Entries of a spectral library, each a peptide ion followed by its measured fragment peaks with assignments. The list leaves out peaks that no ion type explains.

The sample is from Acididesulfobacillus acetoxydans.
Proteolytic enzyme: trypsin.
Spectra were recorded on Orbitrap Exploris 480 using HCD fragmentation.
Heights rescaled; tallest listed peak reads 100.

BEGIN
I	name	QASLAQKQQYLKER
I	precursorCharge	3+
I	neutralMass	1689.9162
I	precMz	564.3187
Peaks
101.07/25 <a(1)>
136.08/7 <imm. Y>
172.11/15 <a(2)>
175.12/23 <y(1)>
182.09/11 <b(2)-H2O>
183.08/8 <b(2)-NH3>
200.10/21 <b(2)>
269.13/6 <b(3)-H2O>
304.17/6 <y(2)>
355.20/10 <b(7)-H2O^2+>
382.21/5 <b(4)-H2O>
383.19/11 <b(4)-NH3>
410.23/9 <y(6)-NH3^2+>
432.26/17 <y(3)>
453.25/6 <b(5)-H2O>
454.24/8 <b(5)-NH3>
473.76/7 <y(7)-H2O^2+>
474.25/9 <y(7)-NH3^2+>
497.95/7 <y(12)^3+>
545.34/21 <y(4)>
546.82/16 <y(8)^2+>
547.32/21 <y(8)^2+ M+1>
558.31/74 <precursor-H2O^3+>
558.64/100 <precursor-NH3^3+>
581.31/11 <b(6)-H2O>
601.84/8 <y(9)-H2O^2+>
602.33/22 <y(9)-NH3^2+>
610.84/13 <y(9)^2+>
637.85/10 <y(10)-NH3^2+>
646.36/38 <y(10)^2+>
702.90/11 <y(11)^2+>
703.41/12 <y(11)^2+ M+1>
708.41/26 <y(5)>
737.91/8 <y(12)-NH3^2+>
746.42/48 <y(12)^2+>
781.94/15 <y(13)^2+>
819.46/6 <y(6)-NH3>
836.47/26 <y(6)>
947.51/7 <y(7)-NH3>
964.52/22 <y(7)>
1092.63/9 <y(8)>
END
ID confidence: 99%

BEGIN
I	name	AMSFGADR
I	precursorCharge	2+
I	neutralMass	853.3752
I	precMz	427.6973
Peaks
104.05/7 <imm. M>
120.08/4 <imm. F>
158.09/1 <y(1)-NH3>
175.09/45 <a(2)>
175.12/15 <y(1)>
191.09/1 <int MS-CO>
203.09/15 <b(2)>
207.11/11 <int SF-CO>
219.08/2 <int MS>
235.11/3 <int SF>
272.11/4 <b(3)-H2O>
273.12/3 <y(2)-NH3>
283.14/2 <y(5)^2+>
290.12/3 <b(3)>
292.13/2 <int SFG>
317.65/2 <y(6)-H2O^2+>
344.16/1 <y(3)-NH3>
361.18/3 <y(3)>
383.17/2 <y(7)-H2O^2+>
401.18/3 <y(4)-NH3>
418.21/33 <y(4)>
548.25/1 <y(5)-NH3>
565.28/21 <y(5)>
634.30/4 <y(6)-H2O>
635.29/3 <y(6)-NH3>
652.31/100 <y(6)>
765.34/2 <y(7)-H2O>
783.35/4 <y(7)>
END
ID confidence: 99%

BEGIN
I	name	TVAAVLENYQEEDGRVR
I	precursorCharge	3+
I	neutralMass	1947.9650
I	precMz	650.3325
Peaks
101.07/5 <imm. Q>
102.06/2 <imm. E>
136.08/2 <imm. Y>
143.12/3 <int VA-CO>
171.11/5 <int VA>
173.13/63 <a(2)>
175.12/5 <y(1)>
201.12/25 <b(2)>
242.15/6 <int VAA>
254.15/2 <b(3)-H2O>
272.16/10 <b(3)>
315.21/1 <a(4)>
325.19/2 <b(4)-H2O>
343.20/5 <b(4)>
424.26/1 <b(5)-H2O>
487.31/9 <y(4)>
602.34/2 <y(5)>
624.79/1 <y(10)-NH3^2+>
633.30/11 <y(10)^2+>
689.31/2 <y(11)-NH3^2+>
697.82/13 <y(11)^2+>
754.36/31 <y(12)^2+>
803.90/23 <y(13)^2+>
839.42/24 <y(14)^2+>
865.93/2 <y(15)-H2O^2+>
866.43/5 <y(15)-NH3^2+>
874.94/100 <y(15)^2+>
END
ID confidence: 99%

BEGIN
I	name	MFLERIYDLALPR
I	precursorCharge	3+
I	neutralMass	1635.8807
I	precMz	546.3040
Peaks
104.05/36 <imm. M>
120.08/16 <imm. F>
136.08/8 <imm. Y>
175.12/9 <y(1)>
251.12/41 <a(2)>
279.12/11 <b(2)>
456.30/12 <y(4)>
569.38/19 <y(5)>
623.36/16 <y(10)^2+>
677.35/8 <b(5)>
679.90/100 <y(11)^2+>
684.40/11 <y(6)>
753.43/68 <y(12)^2+>
END
ID confidence: 99%